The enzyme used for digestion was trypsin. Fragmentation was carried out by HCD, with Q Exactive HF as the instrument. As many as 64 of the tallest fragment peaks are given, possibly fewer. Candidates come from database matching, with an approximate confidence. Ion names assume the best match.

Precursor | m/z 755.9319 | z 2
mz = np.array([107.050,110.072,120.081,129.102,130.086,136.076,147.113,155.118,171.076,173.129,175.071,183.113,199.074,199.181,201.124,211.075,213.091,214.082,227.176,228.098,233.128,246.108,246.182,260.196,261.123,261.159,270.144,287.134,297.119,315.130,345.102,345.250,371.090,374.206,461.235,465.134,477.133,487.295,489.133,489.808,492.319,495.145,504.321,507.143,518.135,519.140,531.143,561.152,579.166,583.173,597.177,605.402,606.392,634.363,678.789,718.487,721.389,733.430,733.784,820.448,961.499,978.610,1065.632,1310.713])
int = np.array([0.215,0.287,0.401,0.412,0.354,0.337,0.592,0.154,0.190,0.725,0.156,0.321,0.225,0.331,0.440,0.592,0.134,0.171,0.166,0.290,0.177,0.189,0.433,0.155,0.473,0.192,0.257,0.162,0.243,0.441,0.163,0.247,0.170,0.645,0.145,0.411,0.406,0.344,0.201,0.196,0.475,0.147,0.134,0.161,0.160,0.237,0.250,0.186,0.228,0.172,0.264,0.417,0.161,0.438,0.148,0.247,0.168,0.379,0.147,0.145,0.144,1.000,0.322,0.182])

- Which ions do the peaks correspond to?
  y1 (147.11), y2 (246.18), y3 (345.25), y4 (492.32), y5 (605.40), y6 (718.49), y8 (978.61), y8²⁺ (489.81), y9 (1065.63), b2 (201.12), y1-H2O (129.10), y1-NH3 (130.09), b2-H2O (183.11), b3-H2O (270.14), a2 (173.13), internal-SGT-H2O (228.10), internal-SGT (246.11), internal-PYI (374.21), internal-PYIL (487.30), internal-PYILF (634.36), internal-PYILFV (733.43), imm(F) (120.08), imm(Y) (136.08)

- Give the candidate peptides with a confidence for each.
  LSSGTSPYILFVVK (0.99)